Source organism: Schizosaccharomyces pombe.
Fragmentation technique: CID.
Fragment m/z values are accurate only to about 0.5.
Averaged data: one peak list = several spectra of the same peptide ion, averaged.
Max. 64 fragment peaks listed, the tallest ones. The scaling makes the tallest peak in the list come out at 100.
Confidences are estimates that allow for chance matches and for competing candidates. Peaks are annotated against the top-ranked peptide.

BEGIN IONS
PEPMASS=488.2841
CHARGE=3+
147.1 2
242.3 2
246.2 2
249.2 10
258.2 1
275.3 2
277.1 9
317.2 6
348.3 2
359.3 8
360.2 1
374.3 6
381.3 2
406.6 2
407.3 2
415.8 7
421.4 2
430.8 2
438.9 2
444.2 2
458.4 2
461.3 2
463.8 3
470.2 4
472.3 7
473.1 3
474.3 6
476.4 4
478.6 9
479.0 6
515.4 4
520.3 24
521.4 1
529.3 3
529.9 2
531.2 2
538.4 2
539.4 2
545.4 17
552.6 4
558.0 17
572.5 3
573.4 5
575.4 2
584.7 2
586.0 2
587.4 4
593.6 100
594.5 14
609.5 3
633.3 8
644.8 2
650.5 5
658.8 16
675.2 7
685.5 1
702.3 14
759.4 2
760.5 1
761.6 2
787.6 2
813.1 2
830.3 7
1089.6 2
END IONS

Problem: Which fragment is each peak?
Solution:
  317.2 b6^2+
  374.3 y3
  381.3 b7^2+
  415.8 y7^2+
  438.9 b8^2+
  472.3 y8^2+
  520.3 b5
  521.4 b5 isotope
  545.4 b10^2+
  587.4 y5
  633.3 b6
  658.8 b12^2+
  702.3 y6
  830.3 y7

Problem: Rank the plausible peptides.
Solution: HAVLVLQDNVVQK (prob. 99%)

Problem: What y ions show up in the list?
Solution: y3, y5, y6, y7 and y8.

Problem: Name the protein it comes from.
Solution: Putative methyltransferase SPBC8D2.16c (pi049, O13641), residues 257 to 269.

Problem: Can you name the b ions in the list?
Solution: b5, b6, b7, b8, b10 and b12.

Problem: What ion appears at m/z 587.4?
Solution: The signal at m/z 587.4 is annotated y5: the last 5 residues (NVVQK), charge 1+.